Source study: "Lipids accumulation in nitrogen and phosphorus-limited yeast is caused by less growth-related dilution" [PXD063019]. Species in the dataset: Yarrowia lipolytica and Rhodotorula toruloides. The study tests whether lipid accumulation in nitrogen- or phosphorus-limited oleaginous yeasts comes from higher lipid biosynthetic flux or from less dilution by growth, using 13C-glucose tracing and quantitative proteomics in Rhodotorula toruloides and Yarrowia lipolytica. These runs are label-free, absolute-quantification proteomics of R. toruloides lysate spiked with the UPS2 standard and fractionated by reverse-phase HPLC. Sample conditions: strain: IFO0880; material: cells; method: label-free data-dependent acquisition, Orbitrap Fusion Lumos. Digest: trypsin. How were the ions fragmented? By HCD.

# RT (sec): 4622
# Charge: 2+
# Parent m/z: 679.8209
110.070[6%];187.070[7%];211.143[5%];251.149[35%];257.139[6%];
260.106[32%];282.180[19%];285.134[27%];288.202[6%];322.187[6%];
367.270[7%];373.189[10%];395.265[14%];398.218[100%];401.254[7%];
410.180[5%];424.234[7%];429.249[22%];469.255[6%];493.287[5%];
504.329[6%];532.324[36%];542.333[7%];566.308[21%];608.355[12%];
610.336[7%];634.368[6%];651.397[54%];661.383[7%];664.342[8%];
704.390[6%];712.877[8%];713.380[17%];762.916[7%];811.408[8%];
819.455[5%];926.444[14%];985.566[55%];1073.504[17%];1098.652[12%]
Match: GEVFDFSSFAPR
P(correct): 0.90
Elemental formula: C63H87N15O19
Precursor error: -2.2 ppm
Bond coverage: 5 of 11
Order not fixed by the main ion series: G1-E2, S7-R12
Peak assignments:
m/z 187.070: b2
m/z 664.342: y6
m/z 811.408: y7
m/z 926.444: y8
m/z 1073.504: y9
Likely co-fragmented peptide: MQLPAIVTTDLR (2+), giving b2 260.106, y2 288.202, b3 373.189, y6 704.390, y9 985.566, y10 1098.652